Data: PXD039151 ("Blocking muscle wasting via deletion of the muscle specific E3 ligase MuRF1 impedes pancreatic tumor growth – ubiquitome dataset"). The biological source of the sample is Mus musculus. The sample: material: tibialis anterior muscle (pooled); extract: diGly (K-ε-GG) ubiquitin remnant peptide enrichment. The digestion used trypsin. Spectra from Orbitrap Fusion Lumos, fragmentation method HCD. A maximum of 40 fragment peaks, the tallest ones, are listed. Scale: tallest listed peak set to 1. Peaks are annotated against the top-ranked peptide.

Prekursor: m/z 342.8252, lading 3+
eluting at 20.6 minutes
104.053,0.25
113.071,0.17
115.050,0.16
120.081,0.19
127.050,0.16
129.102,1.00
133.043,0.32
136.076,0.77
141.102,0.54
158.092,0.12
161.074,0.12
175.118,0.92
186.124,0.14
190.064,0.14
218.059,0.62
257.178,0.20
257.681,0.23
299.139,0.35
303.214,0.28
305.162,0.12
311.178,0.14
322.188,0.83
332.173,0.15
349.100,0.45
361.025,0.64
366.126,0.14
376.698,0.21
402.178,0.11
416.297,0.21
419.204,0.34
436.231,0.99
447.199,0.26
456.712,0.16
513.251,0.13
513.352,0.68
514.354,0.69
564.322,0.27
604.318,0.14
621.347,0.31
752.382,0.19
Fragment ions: 104.053 = immonium M, 120.081 = immonium F, 133.043 = a1, 158.092 = y1-NH3, 175.118 = y1, 190.064 = a2, 218.059 = b2, 305.162 = y2-NH3, 322.188 = y2, 349.100 = b3, 419.204 = y3-NH3, 436.231 = y3
Best candidate: C(+57.02)GMK(+114.04)NFR [99%]
Mods: carbamidomethylation on C1 and a diglycine remnant of ubiquitin on K4 | Formula: C41H67N15O12S2 | Calculated mass: 1025.4535 Da | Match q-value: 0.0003 | Organism: Mus musculus